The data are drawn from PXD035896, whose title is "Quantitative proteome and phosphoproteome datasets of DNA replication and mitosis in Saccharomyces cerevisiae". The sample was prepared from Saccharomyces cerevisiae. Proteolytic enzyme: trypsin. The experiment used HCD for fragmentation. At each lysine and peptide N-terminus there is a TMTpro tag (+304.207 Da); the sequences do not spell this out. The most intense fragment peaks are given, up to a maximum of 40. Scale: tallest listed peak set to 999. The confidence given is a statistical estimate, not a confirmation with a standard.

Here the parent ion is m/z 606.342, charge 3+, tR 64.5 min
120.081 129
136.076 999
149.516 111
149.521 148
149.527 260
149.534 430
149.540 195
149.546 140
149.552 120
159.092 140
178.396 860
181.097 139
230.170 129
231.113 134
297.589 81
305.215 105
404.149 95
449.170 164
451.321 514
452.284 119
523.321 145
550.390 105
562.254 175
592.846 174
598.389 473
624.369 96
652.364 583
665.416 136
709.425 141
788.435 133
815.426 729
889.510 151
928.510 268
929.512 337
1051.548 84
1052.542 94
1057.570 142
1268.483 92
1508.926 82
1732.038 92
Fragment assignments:
451.321 y1 +K
598.389 y2 +F
889.510 y4 +YQ
452.284 b1 +F
523.321 b2 +A
652.364 b3 +E
815.426 b4 +Y
928.510 b5 +I
709.425 y3-NH3
624.369 a3
120.081 immonium F
136.076 immonium Y
305.215 cleaved tag
Possible sequences:
1. FAEYIYQFK (0.99)
Mods: only the fixed ones
Elemental formula: C77[13C]14H131N13[15N]4O21
Calculated monoisotopic mass: 1816.0057 Da
Explained intensity: 48%
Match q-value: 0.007
Protein: S-methyl-5'-thioadenosine phosphorylase (MEU1, Q07938)
Taxon: Saccharomyces cerevisiae
Precursor neutral mass: 1816.004 Da
Order not shown by the fragments: Y6-Q7